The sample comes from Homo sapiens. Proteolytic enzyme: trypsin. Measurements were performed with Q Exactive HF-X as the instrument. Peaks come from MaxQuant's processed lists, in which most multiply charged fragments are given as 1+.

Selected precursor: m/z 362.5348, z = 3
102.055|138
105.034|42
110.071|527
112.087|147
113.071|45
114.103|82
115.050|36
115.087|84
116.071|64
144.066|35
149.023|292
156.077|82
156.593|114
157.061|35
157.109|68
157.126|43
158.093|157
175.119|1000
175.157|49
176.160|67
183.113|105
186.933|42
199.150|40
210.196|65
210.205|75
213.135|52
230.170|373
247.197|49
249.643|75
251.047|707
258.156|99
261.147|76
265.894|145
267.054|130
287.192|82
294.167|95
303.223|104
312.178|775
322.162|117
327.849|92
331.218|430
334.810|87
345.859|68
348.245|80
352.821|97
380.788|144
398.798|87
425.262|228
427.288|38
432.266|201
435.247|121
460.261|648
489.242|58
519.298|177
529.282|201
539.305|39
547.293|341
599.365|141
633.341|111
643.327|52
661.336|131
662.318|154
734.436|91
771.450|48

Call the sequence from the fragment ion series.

The precursor m/z of 362.5348 at charge 3+ translates to a neutral mass of 1084.583 Da.

y fragments, read from the C-terminus, starting with one water and one proton (19.018):
y1 175.119: +156.101 = R
y2 312.178: +137.059 = H
y3 425.262: +113.084 = L/I
y4 539.305: +114.043 = N
Delta mass, final y ion to intact peptide (MH+): 546.28 = possibly M + W, after taking off the terminal +229.16

Reading the b ions from the N-terminus, with a proton (1.007) as the start:
b1 331.218: +330.211 = T with the terminal +229.16
b2 460.261: +129.043 = E
b3 547.293: +87.032 = S
b4 661.336: +114.043 = N
From the final b ion to the full peptide (MH+, water subtracted): 406.24 = an unread stretch

Answer: the peptide is [TMT6plex]-TESNIHR, with calculated mass 1084.583 Da. Caveat: nothing in these steps tells L from I.

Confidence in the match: fairly confident
Ions assigned: {"175.119": "y1", "312.178": "y2", "156.593": "y2^2+", "425.262": "y3", "213.135": "y3^2+", "539.305": "y4", "331.218": "b1", "460.261": "b2", "547.293": "b3", "661.336": "b4", "157.109": "y1-H2O", "158.093": "y1-NH3", "294.167": "y2-H2O", "529.282": "b3-H2O", "643.327": "b4-H2O", "303.223": "a1", "432.266": "a2", "519.298": "a3", "633.341": "a4", "102.055": "imm. E", "110.071": "imm. H", "112.087": "imm. R-NH3", "230.170": "whole tag"}